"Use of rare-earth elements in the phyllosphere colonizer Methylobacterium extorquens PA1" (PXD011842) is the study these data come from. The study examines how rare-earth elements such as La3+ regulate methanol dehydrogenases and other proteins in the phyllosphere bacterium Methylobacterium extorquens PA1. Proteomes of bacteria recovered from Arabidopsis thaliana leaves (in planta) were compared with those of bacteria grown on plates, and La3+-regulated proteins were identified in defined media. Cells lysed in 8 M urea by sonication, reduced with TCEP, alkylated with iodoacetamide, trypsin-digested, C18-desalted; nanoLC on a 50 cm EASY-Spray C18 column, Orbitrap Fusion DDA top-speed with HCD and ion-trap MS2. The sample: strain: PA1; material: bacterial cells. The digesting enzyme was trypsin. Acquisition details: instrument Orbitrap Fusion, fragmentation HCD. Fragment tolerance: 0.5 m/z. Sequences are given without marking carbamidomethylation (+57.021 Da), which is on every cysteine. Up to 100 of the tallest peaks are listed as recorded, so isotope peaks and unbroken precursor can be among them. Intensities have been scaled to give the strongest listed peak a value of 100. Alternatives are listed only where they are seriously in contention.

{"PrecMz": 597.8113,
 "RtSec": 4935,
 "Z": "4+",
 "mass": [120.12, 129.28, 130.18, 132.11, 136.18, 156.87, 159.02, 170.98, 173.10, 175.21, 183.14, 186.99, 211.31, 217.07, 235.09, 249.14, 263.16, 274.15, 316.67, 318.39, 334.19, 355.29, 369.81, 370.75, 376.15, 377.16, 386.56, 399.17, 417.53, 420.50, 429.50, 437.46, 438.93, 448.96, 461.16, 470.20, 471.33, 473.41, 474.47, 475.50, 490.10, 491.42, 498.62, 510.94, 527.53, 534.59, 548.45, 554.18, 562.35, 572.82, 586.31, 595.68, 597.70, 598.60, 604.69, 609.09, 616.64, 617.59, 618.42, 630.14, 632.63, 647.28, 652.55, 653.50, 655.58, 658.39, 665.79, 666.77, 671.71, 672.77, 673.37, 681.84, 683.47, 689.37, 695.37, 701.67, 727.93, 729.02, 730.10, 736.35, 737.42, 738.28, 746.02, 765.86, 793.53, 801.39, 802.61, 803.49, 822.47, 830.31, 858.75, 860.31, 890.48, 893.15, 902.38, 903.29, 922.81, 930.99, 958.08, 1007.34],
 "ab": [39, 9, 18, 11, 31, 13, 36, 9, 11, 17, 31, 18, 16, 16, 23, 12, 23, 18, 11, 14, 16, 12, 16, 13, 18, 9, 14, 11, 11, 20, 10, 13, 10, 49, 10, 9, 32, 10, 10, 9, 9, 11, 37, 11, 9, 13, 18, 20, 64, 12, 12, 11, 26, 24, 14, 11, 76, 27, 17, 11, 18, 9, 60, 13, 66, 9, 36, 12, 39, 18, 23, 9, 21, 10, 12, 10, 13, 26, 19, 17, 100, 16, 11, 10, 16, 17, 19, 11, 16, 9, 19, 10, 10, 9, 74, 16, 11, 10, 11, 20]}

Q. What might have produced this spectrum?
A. FDLPLSGWYWQVGRPDAKPR
Confidence: 0.99

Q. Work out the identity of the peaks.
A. Imm-F (120.12), Imm-Y (136.18), Imm-W (159.02), y1 (175.21), a2 (235.09), b2 (263.16), b3 (376.15), y8++ (448.96), y4 (471.33), b4 (473.41), y10++ (562.35), y5 or b5 (586.31), y11++ (655.58), y17+++ (671.71), b6 (673.37), y6 (683.47), y14++ (858.75), y15++ or b15++ (902.38), y17++ (1007.34)

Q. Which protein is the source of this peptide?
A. histidine kinase (KEC54_08210, A0AAX3WMS3), residues 83 to 102; number of other genes with the same peptide: 1.

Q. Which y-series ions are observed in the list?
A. y1, y4, y6, y8, y10, y11, y14 and y17.